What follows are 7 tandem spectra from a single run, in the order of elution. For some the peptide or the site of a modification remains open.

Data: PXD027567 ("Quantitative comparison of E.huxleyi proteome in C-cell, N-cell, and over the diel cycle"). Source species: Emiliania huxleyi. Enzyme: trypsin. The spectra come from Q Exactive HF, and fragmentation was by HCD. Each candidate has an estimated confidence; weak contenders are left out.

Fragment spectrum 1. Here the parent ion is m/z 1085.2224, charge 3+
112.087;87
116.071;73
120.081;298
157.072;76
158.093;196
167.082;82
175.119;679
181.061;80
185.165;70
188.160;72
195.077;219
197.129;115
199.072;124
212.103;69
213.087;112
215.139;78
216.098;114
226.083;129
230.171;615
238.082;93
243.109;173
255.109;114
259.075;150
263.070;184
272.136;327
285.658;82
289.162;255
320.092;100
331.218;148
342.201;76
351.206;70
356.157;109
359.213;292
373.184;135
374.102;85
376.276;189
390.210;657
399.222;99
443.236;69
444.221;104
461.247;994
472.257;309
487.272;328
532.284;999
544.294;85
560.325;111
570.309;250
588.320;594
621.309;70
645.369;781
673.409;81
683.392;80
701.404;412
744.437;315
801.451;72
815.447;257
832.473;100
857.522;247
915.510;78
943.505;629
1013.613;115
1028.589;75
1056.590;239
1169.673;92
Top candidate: (tmt)-EQTLNQILTEM(ox)DGFDGNSGVIVLAATNR via the M+2 peak [likely, 70%]; (tmt)-EQTLNQILTEM(ox)DGFDGNSGVLVLAATNR via the M+2 peak [long shot, 25%]
Leucine and isoleucine cannot be told apart here.
Fragment annotation (top candidate): [(112.087, "immonium R-17"), (120.081, "immonium F"), (158.093, "y1-17"), (175.119, "y1"), (197.129, "TL-18 internal"), (215.139, "TL internal"), (216.098, "TN internal"), (230.171, "intact tag"), (243.109, "NQ internal"), (263.070, "M(ox)D internal"), (272.136, "y2-17"), (289.162, "y2"), (320.092, "M(ox)DG internal"), (331.218, "a1"), (359.213, "b1"), (373.184, "y3-17"), (390.210, "y3"), (443.236, "y4-18"), (444.221, "y4-17"), (461.247, "y4"), (487.272, "b2"), (532.284, "y5"), (560.325, "a3"), (570.309, "b3-18"), (588.320, "b3"), (645.369, "y6"), (673.409, "a4"), (683.392, "b4-18"), (701.404, "b4"), (744.437, "y7"), (815.447, "b5"), (857.522, "y8"), (915.510, "a6"), (943.505, "b6"), (1013.613, "y10"), (1028.589, "a7"), (1056.590, "b7"), (1169.673, "b8")]

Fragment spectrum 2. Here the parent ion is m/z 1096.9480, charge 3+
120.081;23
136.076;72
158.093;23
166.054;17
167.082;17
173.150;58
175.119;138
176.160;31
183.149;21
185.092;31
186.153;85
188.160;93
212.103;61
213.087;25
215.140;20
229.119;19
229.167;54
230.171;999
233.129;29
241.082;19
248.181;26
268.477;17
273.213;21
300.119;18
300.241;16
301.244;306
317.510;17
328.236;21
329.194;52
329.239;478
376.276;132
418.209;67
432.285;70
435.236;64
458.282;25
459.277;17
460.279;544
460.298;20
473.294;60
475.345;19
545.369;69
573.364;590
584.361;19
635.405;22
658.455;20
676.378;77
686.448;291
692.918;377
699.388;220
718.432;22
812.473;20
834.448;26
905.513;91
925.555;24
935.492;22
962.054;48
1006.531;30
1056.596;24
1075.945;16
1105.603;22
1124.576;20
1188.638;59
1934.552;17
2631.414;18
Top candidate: (tmt)-VMLIPEK(tmt)DPNVDLIM(ox)VATGTGIAPYR via the M+1 peak [near certain, 99%]
Molecular formula: C142[13C]8H249N33[15N]2O42S2
Monoisotopic mass: 3286.8075 Da
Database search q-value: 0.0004
Residues the ladder does not order: P5-E6, P9-D12, I14-M15, G19-T20, G21-A23, P24-Y25
Fragment annotation: [(136.076, "immonium Y"), (158.093, "y1-17"), (175.119, "y1"), (185.092, "DP-28 internal"), (212.103, "PN internal"), (213.087, "DP internal"), (229.119, "DL internal"), (230.171, "intact tag"), (301.244, "a1"), (329.239, "b1"), (418.209, "y3-17"), (432.285, "a2"), (435.236, "y3"), (460.279, "b2"), (473.294, "K(tmt)D internal"), (545.369, "a3"), (573.364, "b3"), (584.361, "PEK(tmt) internal"), (635.405, "b7^2+"), (658.455, "a4"), (676.378, "y6"), (686.448, "b4"), (692.918, "b8^2+"), (699.388, "PEK(tmt)D internal"), (834.448, "y8"), (905.513, "b12^2+"), (935.492, "y9"), (962.054, "b13^2+"), (1006.531, "y10"), (1105.603, "y11"), (1188.638, "y20^2+")]

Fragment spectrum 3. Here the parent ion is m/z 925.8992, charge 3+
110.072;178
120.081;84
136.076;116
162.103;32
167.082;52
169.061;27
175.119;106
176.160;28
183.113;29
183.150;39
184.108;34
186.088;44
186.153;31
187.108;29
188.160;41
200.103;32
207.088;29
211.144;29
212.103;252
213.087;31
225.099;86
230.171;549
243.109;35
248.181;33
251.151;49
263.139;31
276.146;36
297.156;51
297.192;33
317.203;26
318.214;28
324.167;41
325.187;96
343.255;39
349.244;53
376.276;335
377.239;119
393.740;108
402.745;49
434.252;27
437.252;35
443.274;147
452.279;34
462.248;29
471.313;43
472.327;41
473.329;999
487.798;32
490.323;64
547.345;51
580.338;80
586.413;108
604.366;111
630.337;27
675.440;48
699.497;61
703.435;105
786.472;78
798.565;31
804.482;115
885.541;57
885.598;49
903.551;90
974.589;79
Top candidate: (tmt)-FLGGVTVAQGGVLPNIHSVLLPK(tmt) via the M+1 peak [near certain, 99%]
Molecular formula: C124[13C]8H218N30[15N]2O32
Monoisotopic mass: 2773.6624 Da
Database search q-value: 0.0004
Residues the ladder does not order: Q9-H17
Fragment annotation: [(110.072, "immonium H"), (120.081, "immonium F"), (183.150, "LP-28 internal"), (184.108, "PN-28 internal"), (186.088, "QG internal"), (187.108, "SV internal"), (200.103, "AQ internal"), (207.088, "HS-18 internal"), (211.144, "LP internal"), (212.103, "PN internal"), (225.099, "HS internal"), (230.171, "intact tag"), (243.109, "QGG internal"), (251.151, "IH internal"), (324.167, "HSV internal"), (325.187, "LPN internal"), (349.244, "a1"), (376.276, "y1"), (377.239, "b1"), (437.252, "IHSV internal"), (462.248, "PNIH internal"), (473.329, "y2"), (490.323, "b2"), (547.345, "b3"), (586.413, "y3"), (604.366, "b4"), (675.440, "a5"), (699.497, "y4"), (703.435, "b5"), (786.472, "b6-18"), (798.565, "y5"), (804.482, "b6"), (885.541, "b7-18"), (885.598, "y6"), (903.551, "b7"), (974.589, "b8")]

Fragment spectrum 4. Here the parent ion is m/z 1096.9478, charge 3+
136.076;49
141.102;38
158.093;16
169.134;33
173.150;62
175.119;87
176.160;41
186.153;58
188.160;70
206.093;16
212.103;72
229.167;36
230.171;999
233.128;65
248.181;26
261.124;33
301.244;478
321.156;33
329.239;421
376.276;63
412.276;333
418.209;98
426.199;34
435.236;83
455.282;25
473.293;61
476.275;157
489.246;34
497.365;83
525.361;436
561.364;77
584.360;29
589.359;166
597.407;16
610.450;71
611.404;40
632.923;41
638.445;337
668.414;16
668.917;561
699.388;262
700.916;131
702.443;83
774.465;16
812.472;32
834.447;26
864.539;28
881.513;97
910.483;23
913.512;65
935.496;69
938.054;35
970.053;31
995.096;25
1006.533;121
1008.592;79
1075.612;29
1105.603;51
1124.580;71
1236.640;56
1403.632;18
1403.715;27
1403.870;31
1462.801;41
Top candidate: (tmt)-VM(ox)LIPEK(tmt)DPNVDLIMVATGTGIAPYR via the M+1 peak [near certain, 99%]
Molecular formula: C142[13C]8H249N33[15N]2O42S2
Monoisotopic mass: 3286.8075 Da
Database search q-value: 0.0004
Residues the ladder does not order: P5-D8, P9-D12, G19-A23, P24-Y25
Fragment annotation: [(136.076, "immonium Y"), (158.093, "y1-17"), (175.119, "y1"), (230.171, "intact tag"), (301.244, "a1"), (321.156, "y2-17"), (329.239, "b1"), (412.276, "b2-64"), (418.209, "y3-17"), (426.199, "DPNV internal"), (435.236, "y3"), (476.275, "b2"), (489.246, "y4-17"), (525.361, "b3-64"), (561.364, "a3"), (584.360, "PEK(tmt) internal"), (589.359, "b3"), (638.445, "b4-64"), (699.388, "PEK(tmt)D internal"), (700.916, "b8^2+"), (702.443, "b4"), (834.447, "y8"), (864.539, "b6-64"), (910.483, "PEK(tmt)DPN internal"), (913.512, "b12^2+"), (935.496, "y9"), (970.053, "b13^2+"), (1006.533, "y10"), (1105.603, "y11"), (1236.640, "y12"), (1462.801, "y14")]

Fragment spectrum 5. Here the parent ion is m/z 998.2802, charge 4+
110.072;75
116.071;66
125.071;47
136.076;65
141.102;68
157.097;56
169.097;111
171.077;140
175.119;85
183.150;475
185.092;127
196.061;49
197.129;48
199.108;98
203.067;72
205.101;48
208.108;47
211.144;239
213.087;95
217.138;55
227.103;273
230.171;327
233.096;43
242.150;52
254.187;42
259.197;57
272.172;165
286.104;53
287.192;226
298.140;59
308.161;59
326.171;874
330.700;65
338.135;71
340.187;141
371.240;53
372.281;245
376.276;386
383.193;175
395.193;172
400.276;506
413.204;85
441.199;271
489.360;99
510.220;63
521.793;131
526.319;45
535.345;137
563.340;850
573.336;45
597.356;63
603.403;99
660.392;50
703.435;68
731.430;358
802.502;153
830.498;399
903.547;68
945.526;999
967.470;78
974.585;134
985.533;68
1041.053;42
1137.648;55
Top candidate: (tmt)-GIYPAVDPLDSTSTMLQPEIVGAEHYATAQNIK(tmt) via the M+2 peak [very likely, 90%]
Molecular formula: C172[13C]8H285N41[15N]2O56S
Monoisotopic mass: 3987.0705 Da
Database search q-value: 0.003
Residues the ladder does not order: P8-Q17, P18-H25, A29-Q30
Fragment annotation: [(110.072, "immonium H"), (136.076, "immonium Y"), (141.102, "PA-28 internal"), (157.097, "VG internal"), (169.097, "PA internal"), (183.150, "PL-28 internal"), (185.092, "DP-28 internal"), (199.108, "PE-28 internal"), (203.067, "DS internal"), (205.101, "TM-28 internal"), (211.144, "PL internal"), (213.087, "DP internal"), (227.103, "PE internal"), (230.171, "intact tag"), (233.096, "TM internal"), (242.150, "LQ internal"), (259.197, "a1"), (287.192, "b1"), (326.171, "DPL internal"), (340.187, "PEI internal"), (372.281, "a2"), (376.276, "y1"), (383.193, "PAVD internal"), (400.276, "b2"), (413.204, "PLDS internal"), (441.199, "DPLD internal"), (489.360, "y2"), (535.345, "a3"), (563.340, "b3"), (603.403, "y3"), (660.392, "b4"), (703.435, "a5"), (731.430, "b5"), (802.502, "y5"), (830.498, "b6"), (903.547, "y6"), (945.526, "b7"), (974.585, "y7"), (985.533, "y16^2+"), (1041.053, "y17-17^2+"), (1137.648, "y8")]

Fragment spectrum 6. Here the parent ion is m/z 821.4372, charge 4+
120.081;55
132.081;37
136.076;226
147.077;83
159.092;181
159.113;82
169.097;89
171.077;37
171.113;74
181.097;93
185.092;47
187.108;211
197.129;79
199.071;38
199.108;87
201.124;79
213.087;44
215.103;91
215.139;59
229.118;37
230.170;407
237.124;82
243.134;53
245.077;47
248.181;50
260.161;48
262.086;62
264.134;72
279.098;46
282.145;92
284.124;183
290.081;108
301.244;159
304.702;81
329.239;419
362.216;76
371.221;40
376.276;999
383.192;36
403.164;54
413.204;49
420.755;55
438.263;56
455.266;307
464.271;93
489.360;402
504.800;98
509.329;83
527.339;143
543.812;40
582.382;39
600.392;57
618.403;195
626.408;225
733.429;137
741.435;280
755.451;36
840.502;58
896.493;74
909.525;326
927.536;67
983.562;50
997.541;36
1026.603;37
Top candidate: (tmt)-VPTVDVSVVDLTC(cam)ELETPTTYDEIK(tmt) via the M+1 peak [near certain, 99%]
Molecular formula: C139[13C]8H239N29[15N]2O50S
Monoisotopic mass: 3280.7042 Da
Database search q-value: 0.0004
Residues the ladder does not order: P2-T3, V9-T19
Fragment annotation: [(136.076, "immonium Y"), (159.113, "VS-28 internal"), (169.097, "VS-18 internal"), (171.113, "PT-28 internal"), (181.097, "PT-18 internal"), (187.108, "VS internal"), (197.129, "LT-18 internal"), (199.108, "PT internal"), (201.124, "TV internal"), (215.103, "VD internal"), (215.139, "LT internal"), (229.118, "DL internal"), (230.170, "intact tag"), (243.134, "EL internal"), (245.077, "DE internal"), (262.086, "TC(cam) internal"), (279.098, "YD internal"), (290.081, "C(cam)E internal"), (301.244, "a1"), (329.239, "b1"), (376.276, "y1"), (403.164, "C(cam)EL internal"), (413.204, "PTVD internal"), (489.360, "y2"), (509.329, "b3-18"), (527.339, "b3"), (600.392, "y3-18"), (618.403, "y3"), (626.408, "b4"), (733.429, "y4"), (741.435, "b5"), (840.502, "b6"), (896.493, "y5"), (909.525, "b7-18"), (927.536, "b7"), (997.541, "y6"), (1026.603, "b8")]

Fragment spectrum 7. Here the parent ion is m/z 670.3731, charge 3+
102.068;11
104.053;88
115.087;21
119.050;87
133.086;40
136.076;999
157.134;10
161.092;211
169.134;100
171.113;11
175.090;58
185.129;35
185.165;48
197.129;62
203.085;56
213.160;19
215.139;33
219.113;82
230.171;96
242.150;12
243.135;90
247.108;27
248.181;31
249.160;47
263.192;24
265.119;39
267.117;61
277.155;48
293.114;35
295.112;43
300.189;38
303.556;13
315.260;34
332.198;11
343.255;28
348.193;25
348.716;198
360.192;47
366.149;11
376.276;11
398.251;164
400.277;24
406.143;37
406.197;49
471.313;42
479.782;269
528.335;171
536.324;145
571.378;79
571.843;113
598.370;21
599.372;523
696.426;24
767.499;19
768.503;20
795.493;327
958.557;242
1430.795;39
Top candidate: (tmt)-IGAGAPVYLAAVLEYMAA [near certain, 99%]
Molecular formula: C91[13C]4H150N19[15N]O25S
Monoisotopic mass: 2008.0906 Da
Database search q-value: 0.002
Cleavage: one end was not made by the enzyme
Residues the ladder does not order: L9-M16
Fragment annotation: [(104.053, "immonium M"), (136.076, "immonium Y"), (157.134, "LA-28 internal"), (161.092, "y2"), (169.134, "PV-28 internal"), (171.113, "AV internal"), (175.090, "MA-28 internal"), (185.129, "LA internal"), (185.165, "VL-28 internal"), (197.129, "PV internal"), (203.085, "MA internal"), (213.160, "VL internal"), (215.139, "LE-28 internal"), (230.171, "intact tag"), (242.150, "AAV internal"), (243.135, "LE internal"), (249.160, "YL-28 internal"), (265.119, "EY-28 internal"), (267.117, "YM-28 internal"), (277.155, "YL internal"), (293.114, "EY internal"), (295.112, "YM internal"), (315.260, "a1"), (343.255, "b1"), (348.193, "YLA internal"), (360.192, "PVY internal"), (366.149, "YMA internal"), (400.277, "b2"), (406.197, "LEY internal"), (471.313, "b3"), (528.335, "b4"), (571.378, "a5"), (599.372, "b5"), (696.426, "b6"), (767.499, "a7"), (795.493, "b7"), (958.557, "b8")]